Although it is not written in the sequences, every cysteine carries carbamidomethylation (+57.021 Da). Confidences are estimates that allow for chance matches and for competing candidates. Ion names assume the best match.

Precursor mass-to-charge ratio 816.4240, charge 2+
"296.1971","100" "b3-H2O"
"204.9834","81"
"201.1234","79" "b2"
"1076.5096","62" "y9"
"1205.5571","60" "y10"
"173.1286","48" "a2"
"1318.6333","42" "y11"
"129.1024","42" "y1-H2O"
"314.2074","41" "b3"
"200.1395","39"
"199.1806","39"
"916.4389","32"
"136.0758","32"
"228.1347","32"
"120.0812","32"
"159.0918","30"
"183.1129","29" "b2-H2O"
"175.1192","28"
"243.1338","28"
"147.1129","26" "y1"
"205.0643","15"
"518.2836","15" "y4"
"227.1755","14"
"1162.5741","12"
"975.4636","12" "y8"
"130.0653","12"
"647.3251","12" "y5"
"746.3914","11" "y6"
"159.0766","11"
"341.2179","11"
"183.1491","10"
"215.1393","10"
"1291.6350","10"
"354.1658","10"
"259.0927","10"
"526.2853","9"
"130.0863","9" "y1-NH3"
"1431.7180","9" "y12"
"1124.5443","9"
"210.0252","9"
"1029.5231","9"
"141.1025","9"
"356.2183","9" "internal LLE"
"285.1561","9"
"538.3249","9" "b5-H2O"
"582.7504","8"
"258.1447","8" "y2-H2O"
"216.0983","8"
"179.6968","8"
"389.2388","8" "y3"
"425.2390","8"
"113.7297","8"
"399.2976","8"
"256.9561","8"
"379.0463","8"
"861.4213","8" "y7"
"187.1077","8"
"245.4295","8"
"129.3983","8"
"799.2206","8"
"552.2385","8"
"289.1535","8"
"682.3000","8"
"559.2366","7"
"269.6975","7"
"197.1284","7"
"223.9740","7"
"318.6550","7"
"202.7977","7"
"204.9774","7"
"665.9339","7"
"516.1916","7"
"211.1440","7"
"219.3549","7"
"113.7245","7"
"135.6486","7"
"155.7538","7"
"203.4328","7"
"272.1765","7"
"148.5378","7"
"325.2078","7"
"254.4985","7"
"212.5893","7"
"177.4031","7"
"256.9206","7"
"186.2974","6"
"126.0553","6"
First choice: ISLLETNDVEELEK
How sure: 99%
Formula: C70H118N16O28; Mass error: +2.0 ppm; Bonds covered: 11 of 13; Measured neutral mass: 1630.833 Da; Residues the ladder does not order: I1-S2, L12-E13

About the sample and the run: Digestion: trypsin. What were the spectra measured on? Q Exactive.